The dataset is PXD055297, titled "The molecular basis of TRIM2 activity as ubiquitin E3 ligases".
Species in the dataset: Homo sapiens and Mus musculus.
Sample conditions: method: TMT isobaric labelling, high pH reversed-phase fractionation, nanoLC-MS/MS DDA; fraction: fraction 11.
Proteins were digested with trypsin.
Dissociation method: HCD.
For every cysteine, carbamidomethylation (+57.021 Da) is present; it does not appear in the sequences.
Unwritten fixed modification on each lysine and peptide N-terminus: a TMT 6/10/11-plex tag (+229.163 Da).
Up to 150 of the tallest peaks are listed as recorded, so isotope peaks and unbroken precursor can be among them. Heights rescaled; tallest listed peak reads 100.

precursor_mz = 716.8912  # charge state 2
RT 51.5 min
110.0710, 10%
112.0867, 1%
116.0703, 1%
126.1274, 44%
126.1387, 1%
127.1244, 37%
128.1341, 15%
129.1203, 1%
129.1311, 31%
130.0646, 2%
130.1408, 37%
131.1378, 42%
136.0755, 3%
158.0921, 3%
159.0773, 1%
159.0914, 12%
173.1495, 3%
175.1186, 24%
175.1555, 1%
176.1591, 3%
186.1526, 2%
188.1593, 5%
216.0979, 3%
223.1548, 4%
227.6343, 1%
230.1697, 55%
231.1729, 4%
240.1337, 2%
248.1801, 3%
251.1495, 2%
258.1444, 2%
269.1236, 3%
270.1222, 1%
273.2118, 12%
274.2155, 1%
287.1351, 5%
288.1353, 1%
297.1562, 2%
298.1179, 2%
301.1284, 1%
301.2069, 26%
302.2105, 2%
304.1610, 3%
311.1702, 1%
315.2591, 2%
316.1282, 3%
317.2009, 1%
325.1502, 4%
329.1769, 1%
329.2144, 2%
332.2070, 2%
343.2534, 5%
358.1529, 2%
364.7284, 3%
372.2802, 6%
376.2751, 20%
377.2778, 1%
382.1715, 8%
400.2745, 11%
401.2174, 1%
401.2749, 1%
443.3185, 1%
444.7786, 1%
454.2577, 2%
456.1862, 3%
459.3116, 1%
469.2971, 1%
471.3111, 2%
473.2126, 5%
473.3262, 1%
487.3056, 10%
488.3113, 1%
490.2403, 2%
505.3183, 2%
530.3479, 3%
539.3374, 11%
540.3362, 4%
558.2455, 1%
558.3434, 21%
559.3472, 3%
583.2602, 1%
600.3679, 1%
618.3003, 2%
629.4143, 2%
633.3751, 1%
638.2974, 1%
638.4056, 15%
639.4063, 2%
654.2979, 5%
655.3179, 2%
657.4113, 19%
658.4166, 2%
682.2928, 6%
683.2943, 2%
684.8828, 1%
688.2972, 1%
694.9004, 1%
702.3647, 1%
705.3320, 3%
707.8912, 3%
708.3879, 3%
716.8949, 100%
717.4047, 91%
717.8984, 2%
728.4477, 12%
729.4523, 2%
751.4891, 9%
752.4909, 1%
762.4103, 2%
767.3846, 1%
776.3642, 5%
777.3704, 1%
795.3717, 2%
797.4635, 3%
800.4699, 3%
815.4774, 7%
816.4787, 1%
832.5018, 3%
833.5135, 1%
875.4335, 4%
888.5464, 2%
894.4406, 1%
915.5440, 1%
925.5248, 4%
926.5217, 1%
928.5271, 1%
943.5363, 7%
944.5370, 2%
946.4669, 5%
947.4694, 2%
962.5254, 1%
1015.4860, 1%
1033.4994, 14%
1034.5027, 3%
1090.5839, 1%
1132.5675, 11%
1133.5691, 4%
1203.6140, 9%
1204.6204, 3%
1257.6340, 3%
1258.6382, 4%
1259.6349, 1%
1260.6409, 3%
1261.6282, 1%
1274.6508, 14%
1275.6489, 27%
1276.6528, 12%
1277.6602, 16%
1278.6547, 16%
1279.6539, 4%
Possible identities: {"AVSAVASQWER": "99%"}
Cleavages seen: 10 of 10 | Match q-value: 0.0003 | Observed mass: 1431.768 Da | Order not shown by the fragments: none
Peak labels: 230.1697 -> whole tag, 126.1274 -> tag reporter, 131.1378 -> tag reporter, 130.1408 -> tag reporter, 127.1244 -> tag reporter, 129.1311 -> tag reporter, 301.2069 -> b1+, 175.1186 -> y1+, 558.3434 -> b4+, 657.4113 -> b5+, 128.1341 -> tag reporter, 1033.4994 -> y9+, 728.4477 -> b6+, 273.2118 -> a1+, 159.0914 -> immonium W, 400.2745 -> b2+, 1132.5675 -> y10+, 487.3056 -> b3+, 815.4774 -> b7+, 943.5363 -> b8+, 372.2802 -> a2+, 473.2126 -> y3-NH3+, 287.1351 -> y2-NH3+, 946.4669 -> y8+, 776.3642 -> y6+, 925.5248 -> b8-H2O+, 1133.5691 -> y10+ iso1, 875.4335 -> y7+, 231.1729 -> whole tag iso1, 1034.5027 -> y9+ iso1, 705.3320 -> y5+, 158.0921 -> y1-NH3+, 707.8912 -> precursor-H2O++, 530.3479 -> a4+, 708.3879 -> precursor-H2O++ iso1, 797.4635 -> b7-H2O+, 316.1282 -> internal WE, 216.0979 -> internal SQ, 304.1610 -> y2+, 559.3472 -> b4+ iso1, 729.4523 -> b6+ iso1, 490.2403 -> y3+, 658.4166 -> b5+ iso1, 944.5370 -> b8+ iso1, 258.1444 -> internal VSA, 629.4143 -> a5+, 302.2105 -> b1+ iso1, 947.4694 -> y8+ iso1, 240.1337 -> internal VSA-H2O, 618.3003 -> y4+, 298.1179 -> internal WE-H2O, 688.2972 -> y5-NH3+, 401.2749 -> b2+ iso1, 469.2971 -> b3-H2O+, 777.3704 -> y6+ iso1, 159.0773 -> internal SA, 112.0867 -> immonium R-NH3, 288.1353 -> internal WE-CO, 488.3113 -> b3+ iso1, 1015.4860 -> y9-H2O+, 816.4787 -> b7+ iso1, 915.5440 -> a8+, 459.3116 -> a3+, 274.2155 -> a1+ iso1, 926.5217 -> b8-H2O+ iso1